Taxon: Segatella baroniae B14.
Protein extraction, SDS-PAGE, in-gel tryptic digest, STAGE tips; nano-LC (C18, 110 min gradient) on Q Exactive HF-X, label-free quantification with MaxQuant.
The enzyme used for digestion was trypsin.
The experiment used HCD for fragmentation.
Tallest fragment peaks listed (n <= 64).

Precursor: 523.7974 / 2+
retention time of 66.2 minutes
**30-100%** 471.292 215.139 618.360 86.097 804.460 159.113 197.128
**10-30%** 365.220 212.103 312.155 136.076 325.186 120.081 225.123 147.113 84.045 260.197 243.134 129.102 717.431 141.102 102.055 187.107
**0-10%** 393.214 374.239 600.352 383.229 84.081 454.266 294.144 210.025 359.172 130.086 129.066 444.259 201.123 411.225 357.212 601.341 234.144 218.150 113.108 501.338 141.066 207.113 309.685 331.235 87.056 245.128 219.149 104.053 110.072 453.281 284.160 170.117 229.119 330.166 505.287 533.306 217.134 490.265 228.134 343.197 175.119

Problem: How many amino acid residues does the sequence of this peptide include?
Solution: 9 amino acid residues.

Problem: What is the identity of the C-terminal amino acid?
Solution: K, lysine.

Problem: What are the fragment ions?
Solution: 147.113 y1 +K | 260.197 y2 +L | 374.239 y3 +N | 471.292 y4 +P | 618.360 y5 +F | 309.685 y5^2 | 717.431 y6 +V | 804.460 y7 +S | 243.134 b2 +EL | 330.166 b3 +S | 129.102 y1-H2O | 130.086 y1-NH3 | 357.212 y3-NH3 | 453.281 y4-H2O | 454.266 y4-NH3 | 225.123 b2-H2O | 312.155 b3-H2O | 411.225 b4-H2O | 102.055 a1 | 215.139 a2 | 159.113 int SV-CO | 187.107 int SV | 201.123 int LS | 212.103 int PN | 217.134 int FP-CO | 228.134 int NL | 245.128 int FP | 325.186 int PNL | 359.172 int FPN | 84.045 imm. E-H2O | 84.081 imm. K-NH3 | 86.097 imm. L/I | 87.056 imm. N | 120.081 imm. F

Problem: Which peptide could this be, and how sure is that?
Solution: ELSVFPNLK
Estimated confidence: 99%